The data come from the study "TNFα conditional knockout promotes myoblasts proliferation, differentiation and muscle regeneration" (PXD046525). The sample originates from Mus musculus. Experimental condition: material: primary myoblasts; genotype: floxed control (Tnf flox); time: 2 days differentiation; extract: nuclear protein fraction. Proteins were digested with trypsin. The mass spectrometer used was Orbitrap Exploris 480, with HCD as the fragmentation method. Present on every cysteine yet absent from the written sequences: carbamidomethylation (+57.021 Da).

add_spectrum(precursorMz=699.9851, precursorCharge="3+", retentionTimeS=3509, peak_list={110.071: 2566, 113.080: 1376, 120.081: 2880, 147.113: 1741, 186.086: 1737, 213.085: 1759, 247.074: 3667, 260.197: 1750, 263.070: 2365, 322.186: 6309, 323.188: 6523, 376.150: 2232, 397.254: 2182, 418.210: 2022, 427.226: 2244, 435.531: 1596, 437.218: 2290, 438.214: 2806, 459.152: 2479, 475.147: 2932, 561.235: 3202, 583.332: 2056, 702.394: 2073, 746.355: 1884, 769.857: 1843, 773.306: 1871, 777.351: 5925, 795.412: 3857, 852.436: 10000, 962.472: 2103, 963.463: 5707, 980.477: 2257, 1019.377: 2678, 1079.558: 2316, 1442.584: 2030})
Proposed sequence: MDINAPDM[Oxidation]DVQGPDWHLK - 70%; else M[Oxidation]DINAPDMDVQGPDWHLK - 30%
The site of the modification is ambiguous.
Precursor neutral mass: 2096.933 Da
Fragment matches (top candidate):
  147.113 y1
  260.197 y2
  397.254 y3
  583.332 y4
  795.412 y6
  852.436 y7
  1079.558 y9
  777.351 y13++
  247.074 b2
  1019.377 b9
  418.210 y7-NH3++
  962.472 y8-H2O
  963.463 y8-NH3
  186.086 internal-NA
  213.085 internal-PD
  263.070 internal-DM[Oxidation]
  475.147 internal-PDM[Oxidation]D
  110.071 immonium H